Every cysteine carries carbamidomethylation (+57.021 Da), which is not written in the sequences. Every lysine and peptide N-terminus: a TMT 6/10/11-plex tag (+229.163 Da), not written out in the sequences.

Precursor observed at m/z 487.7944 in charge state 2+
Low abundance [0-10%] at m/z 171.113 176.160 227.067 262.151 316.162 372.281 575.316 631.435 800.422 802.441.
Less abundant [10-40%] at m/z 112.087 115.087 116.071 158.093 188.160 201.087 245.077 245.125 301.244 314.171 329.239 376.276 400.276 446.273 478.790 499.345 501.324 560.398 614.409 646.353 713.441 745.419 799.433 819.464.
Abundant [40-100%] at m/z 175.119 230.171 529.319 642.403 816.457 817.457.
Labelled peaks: 175.119 is y1+ +R, 262.151 is y2+ +S, 446.273 is y4+ +LA, 575.316 is y5+ +E, 646.353 is y6+ +A, 329.239 is b1+ +V, 400.276 is b2+ +A, 529.319 is b3+ +E, 642.403 is b4+ +L, 713.441 is b5+ +A, 158.093 is y1-NH3+, 245.125 is y2-NH3+, 316.162 is y3-NH3+, 301.244 is a1+, 372.281 is a2+, 501.324 is a3+, 614.409 is a4+, 478.790 is prec-H2O++, 201.087 is int(AE), 314.171 is int(AEL), 112.087 is imm. R-NH3, 230.171 is cleaved tag
First choice: VAELASR (firm, 98%)
Mods: only the fixed ones
Theoretical neutral mass: 973.5759 Da
Bonds covered: 6 of 6
Neutral mass: 973.574 Da

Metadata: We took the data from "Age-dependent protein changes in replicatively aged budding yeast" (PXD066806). organism=Saccharomyces cerevisiae. The study asks which nuclear proteins change in abundance in the earliest stages of replicative aging in budding yeast. Nuclei from young daughter cells (about 0-2 generations) and moderately aged mother cells (about 6-7 generations) from mini-chemostat aging devices were compared by TMT proteomics, with 5 biological replicates per group multiplexed together. The sample: strain: BY4743 (diploid); material: isolated nuclei. Proteolysis: trypsin. Data acquired on Q Exactive.